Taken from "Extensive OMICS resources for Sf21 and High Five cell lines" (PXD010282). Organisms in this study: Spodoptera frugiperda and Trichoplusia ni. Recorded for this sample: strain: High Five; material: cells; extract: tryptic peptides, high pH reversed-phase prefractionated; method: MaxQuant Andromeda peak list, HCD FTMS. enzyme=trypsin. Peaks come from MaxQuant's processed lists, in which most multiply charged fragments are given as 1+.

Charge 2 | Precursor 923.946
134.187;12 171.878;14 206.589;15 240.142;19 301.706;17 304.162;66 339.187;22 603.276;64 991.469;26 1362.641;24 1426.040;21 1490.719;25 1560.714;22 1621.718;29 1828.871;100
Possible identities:
- KPMQEELSTTVPSDER [0.90]
Mods: none
Share of listed intensity explained: 54%
Backbone bonds with an ion: 6 of 15
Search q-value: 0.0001
Source protein: Structural maintenance of chromosomes protein (LOC113499145, A0A7E5W3U5)
Protein positions: 527-542
Observed mass: 1845.877 Da
Order not shown by the fragments: K1-P2, E5-L7, S8-V11, P12-D14, E15-R16
Peak identities:
304.162  y_2
603.276  y_5
1621.718  y_14
991.469  y_9
1490.719  y_13
1362.641  y_12
339.187  b_3-H2O